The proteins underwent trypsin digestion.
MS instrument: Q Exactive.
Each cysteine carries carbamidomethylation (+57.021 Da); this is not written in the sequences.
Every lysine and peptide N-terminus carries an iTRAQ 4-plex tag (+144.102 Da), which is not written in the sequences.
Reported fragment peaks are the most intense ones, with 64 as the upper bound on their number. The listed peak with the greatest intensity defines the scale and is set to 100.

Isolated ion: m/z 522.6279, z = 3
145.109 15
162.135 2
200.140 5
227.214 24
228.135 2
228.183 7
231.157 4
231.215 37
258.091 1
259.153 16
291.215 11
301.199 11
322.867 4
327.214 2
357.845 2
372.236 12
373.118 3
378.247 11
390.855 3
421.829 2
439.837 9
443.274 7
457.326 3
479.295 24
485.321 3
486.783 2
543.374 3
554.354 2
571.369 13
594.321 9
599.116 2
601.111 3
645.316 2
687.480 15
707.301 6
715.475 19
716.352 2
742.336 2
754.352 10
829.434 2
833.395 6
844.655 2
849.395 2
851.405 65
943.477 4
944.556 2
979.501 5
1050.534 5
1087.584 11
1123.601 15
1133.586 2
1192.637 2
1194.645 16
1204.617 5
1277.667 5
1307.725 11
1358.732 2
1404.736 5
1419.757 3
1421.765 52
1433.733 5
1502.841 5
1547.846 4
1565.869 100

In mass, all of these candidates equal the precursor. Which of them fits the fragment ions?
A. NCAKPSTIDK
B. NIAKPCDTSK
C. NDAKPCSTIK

Choose B, NIAKPCDTSK.

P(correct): 0.99
Assigned peaks:
  291.215 y1
  378.247 y2
  479.295 y3
  594.321 y4
  754.352 y5
  851.405 y6
  1123.601 y7
  1194.645 y8
  1307.725 y9
  259.153 b1
  372.236 b2
  443.274 b3
  715.475 b4
  486.783 b6^2
  1087.584 b7
  833.395 y6-H2O
  231.157 a1
  687.480 a4
  1565.869 parent
  373.118 int PCD
  457.326 int IAK
  645.316 int KPCD
  145.109 intact tag